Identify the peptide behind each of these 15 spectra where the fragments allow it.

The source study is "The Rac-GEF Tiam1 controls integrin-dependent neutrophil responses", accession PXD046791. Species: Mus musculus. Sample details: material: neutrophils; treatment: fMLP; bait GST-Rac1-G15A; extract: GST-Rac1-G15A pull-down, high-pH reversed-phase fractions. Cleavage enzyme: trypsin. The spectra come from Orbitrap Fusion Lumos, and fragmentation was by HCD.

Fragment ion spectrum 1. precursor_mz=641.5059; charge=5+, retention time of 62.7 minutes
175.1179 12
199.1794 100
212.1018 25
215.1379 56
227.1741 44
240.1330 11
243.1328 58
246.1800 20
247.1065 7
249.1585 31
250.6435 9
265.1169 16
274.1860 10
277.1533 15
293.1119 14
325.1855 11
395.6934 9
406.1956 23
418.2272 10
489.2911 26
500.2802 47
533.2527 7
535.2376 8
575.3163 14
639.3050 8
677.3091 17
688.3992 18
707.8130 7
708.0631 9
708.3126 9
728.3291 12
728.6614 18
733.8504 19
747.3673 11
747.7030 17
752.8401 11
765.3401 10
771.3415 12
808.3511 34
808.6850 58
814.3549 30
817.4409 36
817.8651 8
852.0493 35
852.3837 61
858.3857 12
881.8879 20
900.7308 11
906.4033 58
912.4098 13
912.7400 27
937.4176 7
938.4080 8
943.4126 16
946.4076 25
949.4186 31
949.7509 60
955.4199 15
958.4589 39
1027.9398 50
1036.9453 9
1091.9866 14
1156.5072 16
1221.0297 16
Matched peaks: no ion series assigned
Top hit: not identified

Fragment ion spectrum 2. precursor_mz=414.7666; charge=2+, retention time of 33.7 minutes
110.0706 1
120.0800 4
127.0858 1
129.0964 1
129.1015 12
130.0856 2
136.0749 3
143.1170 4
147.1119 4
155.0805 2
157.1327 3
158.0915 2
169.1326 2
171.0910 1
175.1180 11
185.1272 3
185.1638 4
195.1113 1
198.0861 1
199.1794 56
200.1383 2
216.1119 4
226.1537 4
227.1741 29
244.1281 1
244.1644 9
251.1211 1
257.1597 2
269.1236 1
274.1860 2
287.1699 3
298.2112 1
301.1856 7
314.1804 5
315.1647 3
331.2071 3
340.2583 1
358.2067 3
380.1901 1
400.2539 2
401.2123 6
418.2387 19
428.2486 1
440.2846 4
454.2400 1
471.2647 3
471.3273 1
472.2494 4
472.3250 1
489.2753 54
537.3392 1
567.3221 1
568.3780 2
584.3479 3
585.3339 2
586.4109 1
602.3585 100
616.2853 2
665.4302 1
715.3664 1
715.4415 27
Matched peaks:
- y1, 175.1180
- y2, 274.1860
- y3, 331.2071
- y4, 418.2387
- y5, 489.2753
- y6, 602.3585
- y7, 715.4415
- b2, 227.1741
- b3, 340.2583
- y1-NH3, 158.0915
- y2-NH3, 257.1597
- y3-NH3, 314.1804
- y4-NH3, 401.2123
- y5-H2O, 471.2647
- y5-NH3, 472.2494
- y6-H2O, 584.3479
- y6-NH3, 585.3339
- b6-H2O, 537.3392
- a2, 199.1794
- internal-IA-CO, 157.1327
- internal-IA, 185.1272
- internal-SGV, 244.1281
- internal-LIA, 298.2112
- internal-ASGV, 315.1647
Top hit: ILIASGVR - 0.98

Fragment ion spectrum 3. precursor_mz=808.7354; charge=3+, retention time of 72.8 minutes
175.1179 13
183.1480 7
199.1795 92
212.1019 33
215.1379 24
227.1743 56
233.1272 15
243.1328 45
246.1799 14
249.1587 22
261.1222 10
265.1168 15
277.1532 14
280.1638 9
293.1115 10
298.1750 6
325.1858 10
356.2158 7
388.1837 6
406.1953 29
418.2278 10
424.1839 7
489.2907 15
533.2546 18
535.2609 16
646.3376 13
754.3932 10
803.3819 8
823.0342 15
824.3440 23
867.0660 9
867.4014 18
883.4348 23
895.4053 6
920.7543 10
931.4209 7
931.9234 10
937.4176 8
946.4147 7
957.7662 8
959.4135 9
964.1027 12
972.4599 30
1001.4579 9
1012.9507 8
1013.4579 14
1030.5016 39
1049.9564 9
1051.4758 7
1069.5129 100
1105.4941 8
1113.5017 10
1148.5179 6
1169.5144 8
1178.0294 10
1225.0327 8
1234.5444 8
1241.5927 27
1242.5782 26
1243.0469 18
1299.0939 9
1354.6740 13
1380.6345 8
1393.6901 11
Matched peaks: no ion series assigned
Top hit: no confident match

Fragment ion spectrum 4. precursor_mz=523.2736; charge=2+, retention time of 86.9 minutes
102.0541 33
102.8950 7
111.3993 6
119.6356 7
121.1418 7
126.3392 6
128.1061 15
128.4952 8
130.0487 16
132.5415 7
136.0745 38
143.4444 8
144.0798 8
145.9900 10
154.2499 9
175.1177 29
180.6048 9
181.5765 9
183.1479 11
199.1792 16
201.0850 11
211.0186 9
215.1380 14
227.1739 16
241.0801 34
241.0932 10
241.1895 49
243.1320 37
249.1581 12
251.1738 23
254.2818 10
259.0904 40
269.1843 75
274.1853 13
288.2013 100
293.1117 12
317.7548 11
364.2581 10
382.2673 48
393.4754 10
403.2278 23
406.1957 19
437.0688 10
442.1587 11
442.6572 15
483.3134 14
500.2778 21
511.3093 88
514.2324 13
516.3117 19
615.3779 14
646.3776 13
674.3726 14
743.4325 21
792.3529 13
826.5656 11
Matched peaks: no ion series assigned
Top hit: no confident match

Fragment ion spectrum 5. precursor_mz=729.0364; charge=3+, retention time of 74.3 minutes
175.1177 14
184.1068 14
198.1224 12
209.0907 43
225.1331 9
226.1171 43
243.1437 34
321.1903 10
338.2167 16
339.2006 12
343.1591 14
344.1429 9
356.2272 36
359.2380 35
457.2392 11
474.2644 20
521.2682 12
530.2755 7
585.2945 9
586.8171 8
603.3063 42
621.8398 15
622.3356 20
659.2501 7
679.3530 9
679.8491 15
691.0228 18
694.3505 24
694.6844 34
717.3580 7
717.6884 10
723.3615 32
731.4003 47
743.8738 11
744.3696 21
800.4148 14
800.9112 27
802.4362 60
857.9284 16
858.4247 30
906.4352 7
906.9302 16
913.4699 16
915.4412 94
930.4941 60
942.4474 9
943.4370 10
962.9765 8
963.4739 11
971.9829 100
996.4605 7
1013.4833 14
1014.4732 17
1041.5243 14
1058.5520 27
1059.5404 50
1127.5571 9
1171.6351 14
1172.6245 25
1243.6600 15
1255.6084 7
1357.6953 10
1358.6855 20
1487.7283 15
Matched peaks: no ion series assigned
Top hit: not identified

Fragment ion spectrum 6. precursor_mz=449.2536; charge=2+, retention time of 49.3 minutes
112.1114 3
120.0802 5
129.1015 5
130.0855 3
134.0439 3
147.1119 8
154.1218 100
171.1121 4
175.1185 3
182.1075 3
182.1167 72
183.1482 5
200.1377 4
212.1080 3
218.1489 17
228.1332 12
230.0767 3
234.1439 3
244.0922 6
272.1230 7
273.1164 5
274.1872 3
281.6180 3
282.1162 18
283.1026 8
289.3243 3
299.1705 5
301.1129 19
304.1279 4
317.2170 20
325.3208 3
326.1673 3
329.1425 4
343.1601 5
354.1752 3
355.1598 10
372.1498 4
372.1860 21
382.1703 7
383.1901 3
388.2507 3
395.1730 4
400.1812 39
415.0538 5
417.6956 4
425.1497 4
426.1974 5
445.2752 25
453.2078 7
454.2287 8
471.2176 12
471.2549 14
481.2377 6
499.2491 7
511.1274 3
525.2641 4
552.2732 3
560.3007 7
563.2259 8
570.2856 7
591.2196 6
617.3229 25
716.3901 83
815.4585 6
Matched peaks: no ion series assigned
Top hit: none found

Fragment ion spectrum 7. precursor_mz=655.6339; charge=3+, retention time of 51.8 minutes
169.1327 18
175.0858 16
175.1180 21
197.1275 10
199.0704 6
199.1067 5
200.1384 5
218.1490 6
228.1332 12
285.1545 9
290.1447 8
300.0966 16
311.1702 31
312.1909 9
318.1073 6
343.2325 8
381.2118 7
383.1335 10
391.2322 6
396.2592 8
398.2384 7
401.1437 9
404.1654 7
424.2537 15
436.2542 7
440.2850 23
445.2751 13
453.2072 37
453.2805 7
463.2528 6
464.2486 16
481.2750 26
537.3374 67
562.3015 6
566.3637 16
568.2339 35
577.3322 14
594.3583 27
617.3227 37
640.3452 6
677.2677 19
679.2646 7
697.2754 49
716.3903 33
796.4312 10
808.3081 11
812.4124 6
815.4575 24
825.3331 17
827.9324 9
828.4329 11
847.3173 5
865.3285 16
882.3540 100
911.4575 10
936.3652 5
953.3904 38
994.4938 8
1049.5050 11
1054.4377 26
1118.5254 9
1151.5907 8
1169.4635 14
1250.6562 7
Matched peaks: no ion series assigned
Top hit: not identified

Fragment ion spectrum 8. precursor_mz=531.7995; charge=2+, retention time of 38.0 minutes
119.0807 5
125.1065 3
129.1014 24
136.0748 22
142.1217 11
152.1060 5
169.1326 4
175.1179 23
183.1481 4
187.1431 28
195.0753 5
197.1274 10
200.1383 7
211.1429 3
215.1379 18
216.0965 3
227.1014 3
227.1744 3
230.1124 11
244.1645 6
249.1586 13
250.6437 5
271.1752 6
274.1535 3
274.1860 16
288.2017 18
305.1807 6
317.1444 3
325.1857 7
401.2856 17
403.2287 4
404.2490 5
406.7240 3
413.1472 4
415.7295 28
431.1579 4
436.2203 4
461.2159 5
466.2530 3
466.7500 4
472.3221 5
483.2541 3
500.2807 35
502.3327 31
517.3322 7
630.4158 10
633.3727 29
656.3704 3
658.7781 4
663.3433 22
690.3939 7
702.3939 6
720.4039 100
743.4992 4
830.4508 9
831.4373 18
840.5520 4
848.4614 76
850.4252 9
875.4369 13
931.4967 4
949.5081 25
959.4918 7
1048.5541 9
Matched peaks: no ion series assigned
Top hit: none found

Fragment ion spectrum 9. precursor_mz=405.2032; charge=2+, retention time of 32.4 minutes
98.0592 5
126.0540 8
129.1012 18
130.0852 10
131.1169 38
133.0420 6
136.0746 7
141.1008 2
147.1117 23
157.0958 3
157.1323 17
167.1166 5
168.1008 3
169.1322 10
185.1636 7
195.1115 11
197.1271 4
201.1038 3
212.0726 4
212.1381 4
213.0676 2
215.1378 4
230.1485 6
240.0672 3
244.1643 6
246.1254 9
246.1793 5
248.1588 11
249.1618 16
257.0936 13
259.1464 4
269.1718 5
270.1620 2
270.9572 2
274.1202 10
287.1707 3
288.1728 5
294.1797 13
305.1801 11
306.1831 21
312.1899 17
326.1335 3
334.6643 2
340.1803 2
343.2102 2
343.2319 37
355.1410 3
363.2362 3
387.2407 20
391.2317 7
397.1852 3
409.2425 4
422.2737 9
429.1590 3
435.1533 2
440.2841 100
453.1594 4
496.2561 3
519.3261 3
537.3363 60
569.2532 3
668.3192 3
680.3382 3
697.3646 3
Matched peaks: no ion series assigned
Top hit: no peptide assigned

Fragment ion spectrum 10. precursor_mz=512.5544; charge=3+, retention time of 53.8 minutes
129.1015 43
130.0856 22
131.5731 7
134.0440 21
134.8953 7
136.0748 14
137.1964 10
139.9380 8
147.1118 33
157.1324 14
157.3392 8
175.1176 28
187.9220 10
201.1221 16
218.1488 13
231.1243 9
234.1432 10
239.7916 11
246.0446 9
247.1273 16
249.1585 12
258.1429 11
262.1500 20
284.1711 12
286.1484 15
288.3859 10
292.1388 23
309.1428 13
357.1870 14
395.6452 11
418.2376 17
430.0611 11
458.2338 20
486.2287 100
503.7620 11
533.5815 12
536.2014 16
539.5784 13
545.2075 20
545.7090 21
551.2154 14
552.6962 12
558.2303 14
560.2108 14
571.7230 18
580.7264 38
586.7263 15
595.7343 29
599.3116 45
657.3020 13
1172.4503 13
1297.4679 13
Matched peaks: no ion series assigned
Top hit: unassigned

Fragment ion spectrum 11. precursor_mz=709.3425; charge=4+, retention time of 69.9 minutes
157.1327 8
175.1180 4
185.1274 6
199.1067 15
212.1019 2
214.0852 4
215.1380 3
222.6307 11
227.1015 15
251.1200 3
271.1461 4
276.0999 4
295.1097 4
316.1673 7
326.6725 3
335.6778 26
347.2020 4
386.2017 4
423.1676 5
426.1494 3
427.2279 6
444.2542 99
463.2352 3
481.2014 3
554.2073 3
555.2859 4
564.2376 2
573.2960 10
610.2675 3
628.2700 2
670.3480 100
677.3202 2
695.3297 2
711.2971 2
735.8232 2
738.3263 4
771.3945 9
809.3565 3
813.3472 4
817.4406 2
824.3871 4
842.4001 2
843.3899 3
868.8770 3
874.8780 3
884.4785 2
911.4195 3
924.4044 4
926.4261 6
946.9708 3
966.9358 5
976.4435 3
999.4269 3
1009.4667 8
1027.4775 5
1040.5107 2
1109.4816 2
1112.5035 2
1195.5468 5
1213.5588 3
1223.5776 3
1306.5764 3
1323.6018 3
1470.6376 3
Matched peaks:
- y1, 175.1180
- y3, 347.2020
- y4, 444.2542
- y4++, 222.6307
- y5, 573.2960
- y6, 670.3480
- y6++, 335.6778
- y7, 771.3945
- y7++, 386.2017
- y8, 884.4785
- b2, 185.1274
- b3, 316.1673
- b4, 463.2352
- b5, 610.2675
- b6, 738.3263
- b7, 924.4044
- b9, 1109.4816
- b14++, 868.8770
- y4-NH3, 427.2279
- y5-H2O, 555.2859
- y6-H2O++, 326.6725
- y17-H2O++, 946.9708
- y18-NH3++, 1040.5107
- b16-H2O++, 966.9358
- a2, 157.1327
- internal-TP, 199.1067
- internal-IT, 215.1380
- internal-PE, 227.1015
- internal-M[Oxidation]Q, 276.0999
- internal-FM[Oxidation], 295.1097
- internal-FM[Oxidation]Q, 423.1676
- internal-MFM[Oxidation], 426.1494
- internal-LDHD, 481.2014
- internal-MFM[Oxidation]Q, 554.2073
Top hit: ALMFM[Oxidation]QWGQFLDHDITLTPEPATR - 0.98

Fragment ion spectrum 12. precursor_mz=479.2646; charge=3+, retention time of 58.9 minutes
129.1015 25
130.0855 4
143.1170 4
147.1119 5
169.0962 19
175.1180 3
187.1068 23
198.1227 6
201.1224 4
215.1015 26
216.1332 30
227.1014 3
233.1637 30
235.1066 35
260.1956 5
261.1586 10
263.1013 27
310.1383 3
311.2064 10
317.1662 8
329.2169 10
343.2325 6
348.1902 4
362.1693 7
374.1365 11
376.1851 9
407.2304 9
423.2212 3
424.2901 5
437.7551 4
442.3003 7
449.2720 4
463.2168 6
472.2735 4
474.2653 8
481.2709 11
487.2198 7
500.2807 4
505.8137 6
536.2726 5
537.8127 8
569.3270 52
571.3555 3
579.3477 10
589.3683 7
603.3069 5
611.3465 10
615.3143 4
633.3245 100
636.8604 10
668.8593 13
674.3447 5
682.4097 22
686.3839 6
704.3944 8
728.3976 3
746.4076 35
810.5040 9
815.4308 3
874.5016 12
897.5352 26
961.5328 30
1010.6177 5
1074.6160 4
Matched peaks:
- y1, 147.1119
- y2, 260.1956
- y3, 407.2304
- y4, 536.2726
- y5, 633.3245
- y5++, 317.1662
- y6, 746.4076
- y7, 874.5016
- y7++, 437.7551
- y8, 961.5328
- y8++, 481.2709
- y9, 1074.6160
- y9++, 537.8127
- y10++, 611.3465
- y11++, 668.8593
- b2, 215.1015
- b3, 362.1693
- y1-H2O, 129.1015
- y1-NH3, 130.0855
- y3-CH4SO, 343.2325
- y4-CH4SO, 472.2735
- y5-CH4SO, 569.3270
- y5-H2O, 615.3143
- y6-CH4SO, 682.4097
- y6-H2O, 728.3976
- y7-CH4SO, 810.5040
- y8-CH4SO, 897.5352
- y8-CH4SO++, 449.2720
- y9-CH4SO, 1010.6177
- y9-CH4SO++, 505.8137
- y10-CH4SO++, 579.3477
- y11-CH4SO++, 636.8604
- a2, 187.1068
- internal-SK-H2O, 198.1227
- internal-LS, 201.1224
- internal-SK, 216.1332
- internal-PE, 227.1014
- internal-FL-CO, 233.1637
- internal-DF-CO, 235.1066
- internal-FL, 261.1586
- internal-DF, 263.1013
- internal-LSK-H2O, 311.2064
- internal-LSK, 329.2169
- internal-FLS, 348.1902
- internal-PEM[Oxidation], 374.1365
- internal-DFL, 376.1851
- internal-LSKL, 442.3003
- internal-DFLS, 463.2168
- internal-LPEM[Oxidation], 487.2198
Top hit: VDFLSKLPEM[Oxidation]LK - 0.99

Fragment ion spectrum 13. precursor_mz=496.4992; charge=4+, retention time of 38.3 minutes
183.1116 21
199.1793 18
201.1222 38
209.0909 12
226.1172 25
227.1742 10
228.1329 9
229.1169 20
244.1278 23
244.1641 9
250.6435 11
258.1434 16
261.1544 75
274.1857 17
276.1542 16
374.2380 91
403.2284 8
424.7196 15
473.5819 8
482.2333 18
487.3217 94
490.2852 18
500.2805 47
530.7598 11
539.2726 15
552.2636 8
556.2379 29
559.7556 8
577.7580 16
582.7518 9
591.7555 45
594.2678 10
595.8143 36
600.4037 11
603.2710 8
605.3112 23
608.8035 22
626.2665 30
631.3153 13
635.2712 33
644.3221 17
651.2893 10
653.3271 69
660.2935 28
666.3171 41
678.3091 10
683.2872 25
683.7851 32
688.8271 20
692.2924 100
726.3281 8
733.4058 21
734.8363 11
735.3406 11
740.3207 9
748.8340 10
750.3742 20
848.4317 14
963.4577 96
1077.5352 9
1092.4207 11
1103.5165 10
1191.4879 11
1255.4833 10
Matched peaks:
- y2, 261.1544
- y3, 374.2380
- y4, 487.3217
- y4++, 244.1641
- y5, 600.4037
- b8++, 556.2379
- b9++, 591.7555
- b10++, 635.2712
- b11++, 692.2924
- b12++, 748.8340
- y2-NH3, 244.1278
- b9-H2O++, 582.7518
- b10-H2O++, 626.2665
- b11-H2O++, 683.2872
- b11-NH3++, 683.7851
- b12-NH3++, 740.3207
- internal-IL-CO, 199.1793
- internal-IL, 227.1742
- internal-NI, 228.1329
Top hit: KYEEM[Oxidation]REEASNILLNK - 0.90

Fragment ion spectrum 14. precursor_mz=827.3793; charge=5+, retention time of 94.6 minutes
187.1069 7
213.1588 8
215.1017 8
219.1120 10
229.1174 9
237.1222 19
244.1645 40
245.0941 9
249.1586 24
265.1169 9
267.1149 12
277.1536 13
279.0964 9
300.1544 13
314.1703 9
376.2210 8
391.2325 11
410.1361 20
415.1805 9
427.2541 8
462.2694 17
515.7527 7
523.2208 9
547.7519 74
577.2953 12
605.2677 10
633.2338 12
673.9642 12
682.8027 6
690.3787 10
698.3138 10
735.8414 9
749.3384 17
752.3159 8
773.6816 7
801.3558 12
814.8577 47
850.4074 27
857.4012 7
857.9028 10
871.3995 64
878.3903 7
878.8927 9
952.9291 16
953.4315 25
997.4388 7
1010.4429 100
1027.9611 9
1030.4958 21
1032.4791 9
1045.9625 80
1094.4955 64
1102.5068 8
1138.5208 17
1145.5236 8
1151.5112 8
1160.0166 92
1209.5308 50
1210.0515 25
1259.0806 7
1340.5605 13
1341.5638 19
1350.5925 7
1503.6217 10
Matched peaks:
- y2, 244.1645
- y3, 391.2325
- y4, 462.2694
- y5, 577.2953
- y6, 690.3787
- y7, 850.4074
- y8, 997.4388
- y9, 1094.4955
- y9++, 547.7519
- y10, 1209.5308
- y10++, 605.2677
- y11, 1340.5605
- y12, 1503.6217
- y12++, 752.3159
- b2, 265.1169
- b7, 801.3558
- b10, 1138.5208
- b12, 1350.5925
- b13++, 749.3384
- b14++, 814.8577
- b15++, 871.3995
- b16++, 952.9291
- b17++, 1010.4429
- b17+++, 673.9642
- b18++, 1045.9625
- b19++, 1102.5068
- b20++, 1160.0166
- b20+++, 773.6816
- b22++, 1259.0806
- y9-CH4SO, 1030.4958
- y9-CH4SO++, 515.7527
- y10-CH4SO, 1145.5236
- b20-NH3++, 1151.5112
- a2, 237.1222
- internal-DV-CO, 187.1069
- internal-VL, 213.1588
- internal-DV, 215.1017
- internal-AF, 219.1120
- internal-LD, 229.1174
- internal-PM[Oxidation], 245.0941
- internal-YL-CO, 249.1586
- internal-YL, 277.1536
- internal-YD, 279.0964
- internal-DAL, 300.1544
- internal-DVV, 314.1703
- internal-VLY, 376.2210
- internal-YMD, 410.1361
- internal-DALD, 415.1805
- internal-LDVV, 427.2541
- internal-MLYD, 523.2208
- internal-PM[Oxidation]C[Carbamidomethyl]LD, 633.2338
- b16++ 13C, 953.4315
- y11 13C, 1341.5638
Top hit: TYLNGDHVTHPDFMLYDALDVVLYMDPM[Oxidation]C[Carbamidomethyl]LDAFPK - 0.99

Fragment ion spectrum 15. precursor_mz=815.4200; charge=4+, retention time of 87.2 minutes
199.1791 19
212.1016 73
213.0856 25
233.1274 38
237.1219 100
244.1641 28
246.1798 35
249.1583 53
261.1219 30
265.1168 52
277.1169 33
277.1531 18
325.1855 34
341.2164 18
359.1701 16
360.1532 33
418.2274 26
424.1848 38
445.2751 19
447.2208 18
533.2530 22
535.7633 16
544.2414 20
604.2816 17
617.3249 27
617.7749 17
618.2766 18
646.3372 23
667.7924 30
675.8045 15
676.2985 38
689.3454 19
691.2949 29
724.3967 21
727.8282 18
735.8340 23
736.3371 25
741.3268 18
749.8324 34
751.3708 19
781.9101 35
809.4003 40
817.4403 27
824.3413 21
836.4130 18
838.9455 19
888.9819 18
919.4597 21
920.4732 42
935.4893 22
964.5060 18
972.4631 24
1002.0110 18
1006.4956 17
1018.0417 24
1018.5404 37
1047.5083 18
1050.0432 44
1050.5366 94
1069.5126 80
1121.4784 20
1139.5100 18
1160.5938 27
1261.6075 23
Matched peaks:
- y8, 935.4893
- y13++, 724.3967
- y14++, 781.9101
- y18++, 1050.0432
- b2, 277.1169
- b4, 447.2208
- b6, 689.3454
- b7, 836.4130
- b9, 1047.5083
- b10, 1160.5938
- y18-CH4SO++, 1018.0417
- y18-CH4SO++ 13C, 1018.5404
- y18++ 13C, 1050.5366
Top hit: FELGLEFPNLPYYIDGDVKLTQSM[Oxidation]AIIR - 0.90